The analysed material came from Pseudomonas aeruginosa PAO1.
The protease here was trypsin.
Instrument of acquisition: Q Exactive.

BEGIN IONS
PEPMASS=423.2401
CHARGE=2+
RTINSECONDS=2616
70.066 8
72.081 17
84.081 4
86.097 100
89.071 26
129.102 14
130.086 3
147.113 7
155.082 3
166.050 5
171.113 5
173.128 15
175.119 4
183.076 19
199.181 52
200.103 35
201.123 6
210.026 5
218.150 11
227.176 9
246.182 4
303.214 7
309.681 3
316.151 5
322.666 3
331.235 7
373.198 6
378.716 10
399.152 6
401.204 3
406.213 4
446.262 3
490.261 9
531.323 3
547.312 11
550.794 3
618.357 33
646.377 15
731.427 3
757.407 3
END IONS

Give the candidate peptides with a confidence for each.
AQVTDLAK, very high, 99%

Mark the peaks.
mz,ion
72.081,imm. V
84.081,imm. K-NH3
86.097,imm. L/I
129.102,y1-H2O
130.086,y1-NH3
147.113,y1
183.076,b2-NH3
200.103,b2
201.123,y2-NH3
218.150,y2
316.151,int. VTD
331.235,y3
378.716,y7-H2O²⁺
401.204,int. TDLA
446.262,y4
547.312,y5
646.377,y6
757.407,y7-NH3

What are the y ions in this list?
y1, y2, y3, y4, y5 and y6.